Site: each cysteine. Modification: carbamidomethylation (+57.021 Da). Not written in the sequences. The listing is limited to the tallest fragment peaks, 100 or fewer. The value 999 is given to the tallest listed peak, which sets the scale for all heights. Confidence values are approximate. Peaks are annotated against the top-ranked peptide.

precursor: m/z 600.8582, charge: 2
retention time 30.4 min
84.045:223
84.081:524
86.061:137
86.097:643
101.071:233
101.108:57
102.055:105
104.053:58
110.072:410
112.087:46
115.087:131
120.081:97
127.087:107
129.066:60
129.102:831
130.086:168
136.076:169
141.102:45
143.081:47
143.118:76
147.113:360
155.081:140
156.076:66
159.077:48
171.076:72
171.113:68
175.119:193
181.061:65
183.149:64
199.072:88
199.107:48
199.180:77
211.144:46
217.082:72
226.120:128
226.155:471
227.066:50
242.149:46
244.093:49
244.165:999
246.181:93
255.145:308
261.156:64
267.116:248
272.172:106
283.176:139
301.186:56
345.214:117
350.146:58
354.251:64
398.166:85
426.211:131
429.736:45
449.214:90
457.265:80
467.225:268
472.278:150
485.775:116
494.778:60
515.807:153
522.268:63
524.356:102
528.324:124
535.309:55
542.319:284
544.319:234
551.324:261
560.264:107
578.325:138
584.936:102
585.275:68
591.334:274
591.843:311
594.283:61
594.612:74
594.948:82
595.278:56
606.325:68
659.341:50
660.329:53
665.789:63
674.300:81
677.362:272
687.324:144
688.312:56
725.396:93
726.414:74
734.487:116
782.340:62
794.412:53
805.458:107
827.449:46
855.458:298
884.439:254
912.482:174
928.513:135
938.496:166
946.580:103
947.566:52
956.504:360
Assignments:
86.097: imm. L/I
84.081: imm. K-17
110.072: imm. H
255.145: y2
542.319: b10^2
677.362: y6
467.225: y4
544.319: y10^2
515.807: y9^2
283.176: internal GPK
734.487: b7
805.458: y7
946.580: b9
524.356: b5
449.214: y4-18
143.118: a2
171.113: b2
354.251: internal PKK
350.146: internal PDH
101.108: imm. K
535.309: y10-18^2
Call: IGPKKPLPDHV
Confidence: very high, 99%
Mods: none | Calculated mass: 1199.7026 Da | Share of listed intensity explained: 27% | Protein match: Small ribosomal subunit protein uS3 (RPS3, P23396) | Cleavage: one end was not made by the enzyme

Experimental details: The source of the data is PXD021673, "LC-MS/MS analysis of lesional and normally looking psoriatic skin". The sample derives from Homo sapiens. The sample: material: healthy skin; clinical group: healthy volunteer. Protease used: trypsin. Fragment spectra were generated by HCD and measured on Q Exactive.